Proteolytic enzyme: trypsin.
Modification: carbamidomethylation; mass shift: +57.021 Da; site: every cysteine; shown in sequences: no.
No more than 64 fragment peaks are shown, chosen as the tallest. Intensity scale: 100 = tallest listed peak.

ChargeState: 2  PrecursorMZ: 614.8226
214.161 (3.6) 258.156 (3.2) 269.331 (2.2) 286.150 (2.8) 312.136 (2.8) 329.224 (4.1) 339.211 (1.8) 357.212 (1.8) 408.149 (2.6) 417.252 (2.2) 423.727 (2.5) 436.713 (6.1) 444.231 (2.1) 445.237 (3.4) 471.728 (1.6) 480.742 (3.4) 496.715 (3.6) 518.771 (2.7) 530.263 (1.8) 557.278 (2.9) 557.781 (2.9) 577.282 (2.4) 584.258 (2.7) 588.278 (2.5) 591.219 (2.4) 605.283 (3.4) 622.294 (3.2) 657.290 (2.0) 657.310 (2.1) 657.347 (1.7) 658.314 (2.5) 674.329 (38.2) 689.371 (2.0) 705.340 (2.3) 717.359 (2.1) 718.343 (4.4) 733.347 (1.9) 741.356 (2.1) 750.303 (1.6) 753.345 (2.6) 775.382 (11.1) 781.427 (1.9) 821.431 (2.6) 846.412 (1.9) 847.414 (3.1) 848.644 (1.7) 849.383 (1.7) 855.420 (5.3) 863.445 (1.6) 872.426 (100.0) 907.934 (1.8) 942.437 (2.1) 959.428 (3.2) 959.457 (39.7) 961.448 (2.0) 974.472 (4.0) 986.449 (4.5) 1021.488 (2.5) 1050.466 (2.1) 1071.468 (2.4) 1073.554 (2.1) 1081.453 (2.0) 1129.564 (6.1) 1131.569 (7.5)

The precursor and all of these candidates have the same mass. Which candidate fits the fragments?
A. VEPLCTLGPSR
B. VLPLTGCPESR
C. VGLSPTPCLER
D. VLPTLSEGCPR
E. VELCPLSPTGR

The answer is C. The matched b and y ions number 1 for A, 1 for B, 9 for C, 1 for D and 2 for E.

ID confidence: 0.99
Annotation: y3 +LER (417.252), y4 +C (577.282), y5 +P (674.329), y6 +T (775.382), y7 +P (872.426), y7²⁺ (436.713), y8 +S (959.457), y10 +GL (1129.564), b4 (357.212), y2-H2O (286.150), y5-NH3 (657.310), y8-NH3 (942.437), y8-NH3²⁺ (471.728)